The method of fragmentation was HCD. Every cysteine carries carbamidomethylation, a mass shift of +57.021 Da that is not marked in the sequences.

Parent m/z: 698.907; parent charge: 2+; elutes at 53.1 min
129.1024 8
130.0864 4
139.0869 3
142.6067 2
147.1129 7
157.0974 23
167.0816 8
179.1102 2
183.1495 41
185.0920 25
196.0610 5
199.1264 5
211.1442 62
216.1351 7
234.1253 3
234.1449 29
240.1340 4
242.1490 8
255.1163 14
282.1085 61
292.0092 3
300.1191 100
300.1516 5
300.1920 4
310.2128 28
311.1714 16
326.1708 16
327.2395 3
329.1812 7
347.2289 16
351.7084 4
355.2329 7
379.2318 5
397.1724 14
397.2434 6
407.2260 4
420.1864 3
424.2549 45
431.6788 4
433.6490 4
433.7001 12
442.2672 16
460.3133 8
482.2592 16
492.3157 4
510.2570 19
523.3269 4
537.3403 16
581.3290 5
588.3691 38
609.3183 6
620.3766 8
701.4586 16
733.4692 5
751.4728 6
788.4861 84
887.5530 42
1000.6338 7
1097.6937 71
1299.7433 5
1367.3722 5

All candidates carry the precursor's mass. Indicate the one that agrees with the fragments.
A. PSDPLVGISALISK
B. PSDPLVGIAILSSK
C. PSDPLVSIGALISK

Answer: C

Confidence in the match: 0.99
Fragment ions:
300.12  b3
788.49  y8
1097.69  y11
211.14  internal PL
282.11  b3-H2O
887.55  y9
183.15  internal PL-CO
588.37  y6
234.14  y2
310.21  internal PLV
185.09  b2
157.10  a2
510.26  b5
482.26  a5
347.23  y3
701.46  y7
326.17  internal DPL
397.17  b4
129.10  y1-H2O
242.15  internal IGA
460.31  y4
167.08  b2-H2O
355.23  internal IGAL
1000.63  y10
147.11  y1
216.14  y2-H2O
329.18  internal SIGA
397.24  internal PLVS
609.32  b6
1299.74  y13
581.33  a6
492.32  y10-NH3++
300.19  internal LVS
130.09  y1-NH3